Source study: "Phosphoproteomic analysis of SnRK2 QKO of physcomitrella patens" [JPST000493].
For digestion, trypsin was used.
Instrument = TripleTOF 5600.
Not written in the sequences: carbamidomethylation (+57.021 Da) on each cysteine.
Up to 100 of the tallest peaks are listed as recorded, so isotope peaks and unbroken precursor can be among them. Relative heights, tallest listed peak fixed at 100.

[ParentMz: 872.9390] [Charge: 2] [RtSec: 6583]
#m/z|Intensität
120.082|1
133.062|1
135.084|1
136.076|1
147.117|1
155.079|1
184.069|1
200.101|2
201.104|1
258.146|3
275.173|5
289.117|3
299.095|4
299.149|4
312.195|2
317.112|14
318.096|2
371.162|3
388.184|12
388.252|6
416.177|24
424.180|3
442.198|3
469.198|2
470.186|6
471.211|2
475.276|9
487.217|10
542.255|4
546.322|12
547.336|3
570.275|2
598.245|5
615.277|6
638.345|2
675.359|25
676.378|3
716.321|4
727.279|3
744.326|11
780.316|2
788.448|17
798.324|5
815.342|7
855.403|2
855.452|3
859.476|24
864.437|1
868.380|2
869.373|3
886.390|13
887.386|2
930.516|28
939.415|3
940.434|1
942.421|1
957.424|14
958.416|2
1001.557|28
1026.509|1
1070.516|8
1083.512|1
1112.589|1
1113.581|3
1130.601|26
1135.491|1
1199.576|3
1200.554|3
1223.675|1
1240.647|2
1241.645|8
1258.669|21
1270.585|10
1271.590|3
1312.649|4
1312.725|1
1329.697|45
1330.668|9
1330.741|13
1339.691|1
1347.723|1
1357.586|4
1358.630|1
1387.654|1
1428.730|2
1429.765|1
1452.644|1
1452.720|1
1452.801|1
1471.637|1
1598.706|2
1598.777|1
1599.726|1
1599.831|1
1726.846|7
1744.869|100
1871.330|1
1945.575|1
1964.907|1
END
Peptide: DSNVAQEAAALEASLQK
Confidence: high
Chemical formula: C72H121N21O29; Theoretical neutral mass: 1743.8639 Da; Error: -0.3 ppm; Matched intensity: 82%; Backbone bonds with an ion: 14 of 16; Observed mass: 1743.863 Da; Stretches of unproven order: D1-N3
Explained peaks: 275.173 y2, 388.252 y3, 546.322 y5, 675.359 y6, 788.448 y7, 859.476 y8, 930.516 y9, 1001.557 y10, 1130.601 y11, 1258.669 y12, 1329.697 y13, 317.112 b3, 416.177 b4, 487.217 b5, 615.277 b6, 744.326 b7, 815.342 b8, 886.390 b9, 957.424 b10, 1070.516 b11, 1199.576 b12, 1270.585 b13, 1598.777 b16, 258.146 y2-NH3, 1112.589 y11-H2O, 1113.581 y11-NH3, 1240.647 y12-H2O, 1241.645 y12-NH3, 1312.649 y13-NH3, 299.095 b3-H2O, 469.198 b5-H2O, 470.186 b5-NH3, 598.245 b6-NH3, 727.279 b7-NH3, 798.324 b8-NH3, 868.380 b9-H2O, 869.373 b9-NH3, 939.415 b10-H2O, 1452.720 b15-H2O, 289.117 a3, 388.184 a4, 716.321 a7, 864.437 parent-NH3 2+, 1744.869 parent, 200.101 internal-AQ, 887.386 b9 13C, 1271.590 b13 13C